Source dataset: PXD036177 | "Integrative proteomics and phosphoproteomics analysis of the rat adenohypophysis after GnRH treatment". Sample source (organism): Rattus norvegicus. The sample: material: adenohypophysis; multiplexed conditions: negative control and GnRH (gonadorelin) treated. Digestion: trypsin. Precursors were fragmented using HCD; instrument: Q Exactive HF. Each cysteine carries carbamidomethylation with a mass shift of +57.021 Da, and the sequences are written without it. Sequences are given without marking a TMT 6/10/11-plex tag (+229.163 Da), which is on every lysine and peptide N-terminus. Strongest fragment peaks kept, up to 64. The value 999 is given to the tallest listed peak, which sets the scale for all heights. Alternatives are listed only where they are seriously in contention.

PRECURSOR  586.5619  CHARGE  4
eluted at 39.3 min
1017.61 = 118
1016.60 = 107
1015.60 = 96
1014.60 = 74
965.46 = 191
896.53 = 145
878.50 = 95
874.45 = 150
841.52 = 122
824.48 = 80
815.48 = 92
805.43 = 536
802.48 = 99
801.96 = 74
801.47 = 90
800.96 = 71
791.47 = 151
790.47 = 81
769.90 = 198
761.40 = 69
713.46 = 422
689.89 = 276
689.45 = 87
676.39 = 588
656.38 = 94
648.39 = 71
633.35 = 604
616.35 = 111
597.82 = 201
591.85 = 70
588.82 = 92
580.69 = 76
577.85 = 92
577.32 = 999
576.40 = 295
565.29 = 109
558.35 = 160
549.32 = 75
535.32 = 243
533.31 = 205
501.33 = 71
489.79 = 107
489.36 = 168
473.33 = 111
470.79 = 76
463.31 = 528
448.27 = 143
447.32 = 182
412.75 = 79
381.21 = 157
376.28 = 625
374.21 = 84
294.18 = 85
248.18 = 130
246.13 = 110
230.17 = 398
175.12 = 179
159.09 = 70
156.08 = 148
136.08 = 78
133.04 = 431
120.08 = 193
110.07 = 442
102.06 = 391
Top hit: FAEVECLAESHQHLSK (high)
Precursor mass error: +3.8 ppm; Share of listed intensity explained: 67%; Backbone bonds with an ion: 14 of 15; Protein match: Chromodomain-helicase-DNA-binding protein 4 (Chd4, E9PU01); Protein positions: 1838-1853; Taxon: Rattus norvegicus; Precursor neutral mass: 2342.218 Da; Order not fixed by the main ion series: F1-A2
Marked peaks: 376.28 = y1; 463.31 = y2; 576.40 = y3; 713.46 = y4; 841.52 = y5; 489.79 = y6^2; 533.31 = y7^2; 597.82 = y8^2; 633.35 = y9^2; 689.89 = y10^2; 769.90 = y11^2; 448.27 = b2; 577.32 = b3; 676.39 = b4; 805.43 = b5; 965.46 = b6; 824.48 = y5-NH3; 412.75 = y5-NH3^2; 588.82 = y8-H2O^2; 761.40 = y11-NH3^2; 549.32 = a3; 648.39 = a4; 102.06 = imm. E; 110.07 = imm. H; 120.08 = imm. F; 133.04 = imm. C(cam); 230.17 = intact tag